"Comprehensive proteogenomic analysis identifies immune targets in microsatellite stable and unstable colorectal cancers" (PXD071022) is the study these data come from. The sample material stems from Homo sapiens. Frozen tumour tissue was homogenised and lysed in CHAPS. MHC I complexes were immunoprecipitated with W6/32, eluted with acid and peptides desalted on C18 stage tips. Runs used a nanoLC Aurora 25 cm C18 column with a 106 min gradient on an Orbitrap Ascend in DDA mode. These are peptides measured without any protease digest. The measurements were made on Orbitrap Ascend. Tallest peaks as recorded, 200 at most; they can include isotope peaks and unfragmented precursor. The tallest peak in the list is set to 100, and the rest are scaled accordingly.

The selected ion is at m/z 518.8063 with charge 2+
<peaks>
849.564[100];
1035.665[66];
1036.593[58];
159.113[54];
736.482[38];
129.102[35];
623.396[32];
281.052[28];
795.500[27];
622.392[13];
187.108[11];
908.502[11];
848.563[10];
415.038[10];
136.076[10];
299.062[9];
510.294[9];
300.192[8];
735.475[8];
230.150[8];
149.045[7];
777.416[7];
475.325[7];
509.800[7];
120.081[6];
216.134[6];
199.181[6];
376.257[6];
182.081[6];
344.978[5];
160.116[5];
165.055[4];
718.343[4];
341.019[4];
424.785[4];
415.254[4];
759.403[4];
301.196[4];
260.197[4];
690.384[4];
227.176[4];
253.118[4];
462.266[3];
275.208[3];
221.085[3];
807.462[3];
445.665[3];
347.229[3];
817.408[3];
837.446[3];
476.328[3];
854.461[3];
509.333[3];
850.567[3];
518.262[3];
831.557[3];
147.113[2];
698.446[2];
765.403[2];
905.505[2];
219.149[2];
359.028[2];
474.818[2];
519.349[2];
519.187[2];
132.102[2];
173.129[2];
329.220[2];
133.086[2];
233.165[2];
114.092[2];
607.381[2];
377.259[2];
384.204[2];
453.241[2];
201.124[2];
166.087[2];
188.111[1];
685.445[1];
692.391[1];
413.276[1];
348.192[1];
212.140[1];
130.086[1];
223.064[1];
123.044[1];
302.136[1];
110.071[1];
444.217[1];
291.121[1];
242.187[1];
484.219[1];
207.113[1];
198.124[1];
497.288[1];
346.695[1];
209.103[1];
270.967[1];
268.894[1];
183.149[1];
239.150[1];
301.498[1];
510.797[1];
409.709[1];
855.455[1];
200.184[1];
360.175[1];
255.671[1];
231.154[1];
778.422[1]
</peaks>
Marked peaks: 132.102 = y1, 260.197 = y2, 347.229 = y3, 607.381 = y5, 807.462 = y7, 908.502 = y8, 230.150 = b2, 690.384 = b6, 777.416 = b7, 905.505 = b8, 114.092 = y1-H2O, 242.187 = y2-H2O, 329.220 = y3-H2O, 212.140 = b2-H2O, 759.403 = b7-H2O, 509.800 = parent-H2O(2+), 510.294 = parent-NH3(2+), 120.081 = Imm-F, 231.154 = b2 isotope, 510.797 = parent-NH3(2+) isotope, 778.422 = b7 isotope
Proposed sequence: KTAEFLSKL
Conf.: 0.90
Competing matches: none close
PTMs: none; Share of listed intensity explained: 10%; Cleavages seen: 6 of 8; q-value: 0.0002; Protein match: Epithelial-stromal interaction protein 1 (EPSTI1, Q96J88); Position in protein: 189-197; Species: Homo sapiens; Observed mass: 1035.598 Da
Probable second peptide in the scan: SVLLFVTKK, charge 2, m/z 517.83; its peaks: 147.113 = y1, 187.108 = b2, 275.208 = y2, 300.192 = b3, 376.257 = y3, 413.276 = b4, 475.325 = y4, 622.392 = y5, 735.475 = y6, 848.563 = y7